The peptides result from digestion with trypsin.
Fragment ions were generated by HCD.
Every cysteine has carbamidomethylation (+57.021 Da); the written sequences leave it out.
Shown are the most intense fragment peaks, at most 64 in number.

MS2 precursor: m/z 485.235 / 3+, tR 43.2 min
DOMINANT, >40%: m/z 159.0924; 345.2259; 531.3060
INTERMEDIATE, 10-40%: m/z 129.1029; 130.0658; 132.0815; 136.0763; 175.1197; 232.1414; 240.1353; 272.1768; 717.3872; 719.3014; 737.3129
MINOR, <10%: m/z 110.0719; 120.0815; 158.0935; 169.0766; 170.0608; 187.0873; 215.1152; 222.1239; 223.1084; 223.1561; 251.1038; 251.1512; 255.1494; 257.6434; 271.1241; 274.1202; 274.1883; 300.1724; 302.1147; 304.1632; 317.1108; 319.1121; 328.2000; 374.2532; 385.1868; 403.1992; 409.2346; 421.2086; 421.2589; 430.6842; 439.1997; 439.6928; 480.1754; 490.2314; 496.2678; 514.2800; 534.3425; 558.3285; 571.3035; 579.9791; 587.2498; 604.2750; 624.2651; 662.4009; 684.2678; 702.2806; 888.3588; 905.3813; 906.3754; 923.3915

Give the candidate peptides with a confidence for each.
EKYSNDWWIGR (99%)

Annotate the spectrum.
| m/z | ion |
|---|---|
| 136.0763 | immonium Y |
| 158.0935 | y1-NH3 |
| 159.0924 | immonium W |
| 175.1197 | y1 |
| 215.1152 | y2-NH3 |
| 223.1084 | int. YS-CO |
| 232.1414 | y2 |
| 240.1353 | b2-H2O |
| 251.1038 | int. YS |
| 257.6434 | y4-NH3++ |
| 272.1768 | int. WI-CO |
| 274.1202 | int. DW-CO |
| 300.1724 | int. WI |
| 302.1147 | int. DW |
| 317.1108 | int. SND |
| 328.2000 | y3-NH3 |
| 345.2259 | y3 |
| 403.1992 | b3-H2O |
| 421.2086 | b3 |
| 480.1754 | int. YSND |
| 490.2314 | b4-H2O |
| 514.2800 | y4-NH3 |
| 531.3060 | y4 |
| 604.2750 | b5-H2O |
| 717.3872 | y5 |
| 719.3014 | b6-H2O |
| 737.3129 | b6 |
| 905.3813 | b7-H2O |
| 923.3915 | b7 |

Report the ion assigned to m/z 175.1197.
m/z 175.1197, ion y1, the last residue (R), charge 1+.

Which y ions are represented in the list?
y1, y2, y3, y4 and y5.

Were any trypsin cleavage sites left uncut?
1 skipped, after K2.

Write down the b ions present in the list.
b3, b6 and b7.